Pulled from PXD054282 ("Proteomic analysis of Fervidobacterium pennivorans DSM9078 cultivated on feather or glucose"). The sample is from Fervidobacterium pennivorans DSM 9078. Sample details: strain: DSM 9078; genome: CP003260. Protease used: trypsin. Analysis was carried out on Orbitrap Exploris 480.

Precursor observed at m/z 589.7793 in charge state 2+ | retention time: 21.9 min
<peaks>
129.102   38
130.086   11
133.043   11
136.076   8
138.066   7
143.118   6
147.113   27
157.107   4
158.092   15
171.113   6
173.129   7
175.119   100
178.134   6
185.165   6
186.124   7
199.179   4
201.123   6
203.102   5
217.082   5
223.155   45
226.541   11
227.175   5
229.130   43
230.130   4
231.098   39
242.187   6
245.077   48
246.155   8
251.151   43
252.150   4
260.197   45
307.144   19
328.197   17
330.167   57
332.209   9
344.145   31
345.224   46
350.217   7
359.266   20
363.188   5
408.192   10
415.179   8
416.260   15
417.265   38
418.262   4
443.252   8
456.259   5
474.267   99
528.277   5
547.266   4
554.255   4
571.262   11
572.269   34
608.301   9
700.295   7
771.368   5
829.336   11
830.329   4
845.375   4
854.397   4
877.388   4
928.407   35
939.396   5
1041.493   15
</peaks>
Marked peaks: 129.102 [y1-H2O+], 130.086 [y1-NH3+], 133.043 [imm. C(cam)], 136.076 [imm. Y], 147.113 [y1+], 223.155 [a2+], 251.151 [b2+], 307.144 [y2+], 332.209 [b3-H2O+], 350.217 [b3+], 408.192 [y3+], 608.301 [b5+], 700.295 [y5+], 771.368 [b6+], 829.336 [y6+], 854.397 [b7-H2O+], 928.407 [y7+], 1041.493 [y8+]
Peptide call: HLVEEYTC(+57.02)K - almost certain, 99%
Modifications: carbamidomethylation on C8 | Formula: C51H79N13O17S | Mass error: +0.2 ppm | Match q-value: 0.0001 | Protein: Family 31 glycosyl hydrolase, alpha-glucosidase (Ferpe_1231, H9UCS6) | Taxon: Fervidobacterium pennivorans | Measured neutral mass: 1177.544 Da | Residues whose order the peaks leave open: none